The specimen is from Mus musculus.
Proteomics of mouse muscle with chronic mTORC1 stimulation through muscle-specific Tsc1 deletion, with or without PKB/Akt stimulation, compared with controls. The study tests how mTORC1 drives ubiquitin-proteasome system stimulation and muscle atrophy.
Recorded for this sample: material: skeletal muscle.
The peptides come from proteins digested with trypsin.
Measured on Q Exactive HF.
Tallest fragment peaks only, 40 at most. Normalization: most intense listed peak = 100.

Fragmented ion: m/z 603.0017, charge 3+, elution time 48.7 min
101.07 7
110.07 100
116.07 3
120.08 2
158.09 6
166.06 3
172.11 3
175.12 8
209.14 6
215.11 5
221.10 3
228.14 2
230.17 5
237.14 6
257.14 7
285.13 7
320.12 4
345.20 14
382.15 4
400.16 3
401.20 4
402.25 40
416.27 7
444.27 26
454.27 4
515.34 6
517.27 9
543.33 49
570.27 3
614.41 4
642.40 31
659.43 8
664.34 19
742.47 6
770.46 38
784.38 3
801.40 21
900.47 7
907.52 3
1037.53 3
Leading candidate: [TMT6plex]-DVVVQHVHFDGLGR (99%)
PTMs: a TMT 6/10/11-plex tag on the N-terminus
Protein: Sorting and assembly machinery component 50 homolog (Samm50, Q8BGH2)
Protein's organism: Mus musculus
Annotated peaks:
101.07 → imm(Q)
110.07 → imm(H)
120.08 → imm(F)
158.09 → y1-NH3
175.12 → y1
209.14 → int(HV-CO)
215.11 → y2-NH3
228.14 → int(VQ)
230.17 → cleaved tag
237.14 → int(HV)
257.14 → int(HF-CO)
285.13 → int(HF)
320.12 → int(FDG)
345.20 → b1
400.16 → int(HFD)
401.20 → y7²⁺
402.25 → y4
416.27 → a2
444.27 → b2
454.27 → b6²⁺
515.34 → a3
517.27 → y5
543.33 → b3
614.41 → a4
642.40 → b4
664.34 → y6
742.47 → a5
770.46 → b5
784.38 → y7-NH3
801.40 → y7
900.47 → y8
907.52 → b6
1037.53 → y9